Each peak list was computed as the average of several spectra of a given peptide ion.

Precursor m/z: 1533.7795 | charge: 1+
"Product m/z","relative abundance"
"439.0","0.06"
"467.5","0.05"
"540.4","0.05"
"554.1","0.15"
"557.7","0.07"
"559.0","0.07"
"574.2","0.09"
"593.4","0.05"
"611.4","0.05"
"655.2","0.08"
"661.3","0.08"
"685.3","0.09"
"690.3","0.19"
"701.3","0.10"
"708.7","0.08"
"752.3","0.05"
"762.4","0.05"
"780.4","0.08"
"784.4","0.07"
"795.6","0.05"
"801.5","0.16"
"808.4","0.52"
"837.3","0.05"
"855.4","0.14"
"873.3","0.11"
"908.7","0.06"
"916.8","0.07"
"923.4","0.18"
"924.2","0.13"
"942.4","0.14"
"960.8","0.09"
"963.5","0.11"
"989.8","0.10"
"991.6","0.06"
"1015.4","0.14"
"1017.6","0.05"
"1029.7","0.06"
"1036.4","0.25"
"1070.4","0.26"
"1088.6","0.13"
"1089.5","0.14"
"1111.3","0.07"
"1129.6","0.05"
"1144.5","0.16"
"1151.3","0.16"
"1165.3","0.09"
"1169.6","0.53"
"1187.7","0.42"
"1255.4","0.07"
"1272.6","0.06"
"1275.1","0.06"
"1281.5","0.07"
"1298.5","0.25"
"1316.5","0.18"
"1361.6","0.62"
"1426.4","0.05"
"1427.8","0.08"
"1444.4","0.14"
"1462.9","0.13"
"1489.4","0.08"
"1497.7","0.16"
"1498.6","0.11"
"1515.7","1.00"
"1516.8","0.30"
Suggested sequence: ATPVELDFSQVEKA (99%)
Mods: none
Elemental formula: C68H108N16O24
Intensity explained: 54%
Cleavages seen: 10 of 13
Protein match: Transcription termination/antitermination protein NusG (nusG, P0AFG0)
Residues: 168-181
Residues whose order the peaks leave open: P3-E5, K13-A14
Assigned peaks: 574.2: y5+; 661.3: y6+; 808.4: y7+; 855.4: b8-H2O+; 873.3: b8+; 923.4: y8+; 942.4: b9-H2O+; 1036.4: y9+; 1070.4: b10-H2O+; 1088.6: b10+; 1169.6: b11-H2O+; 1187.7: b11+; 1298.5: b12-H2O+; 1316.5: b12+; 1361.6: y12+; 1462.9: y13+; 1515.7: p-H2O+

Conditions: The biological material was derived from Escherichia coli. These are CID spectra. Fragment masses are of low resolution, good to about 0.5 m/z.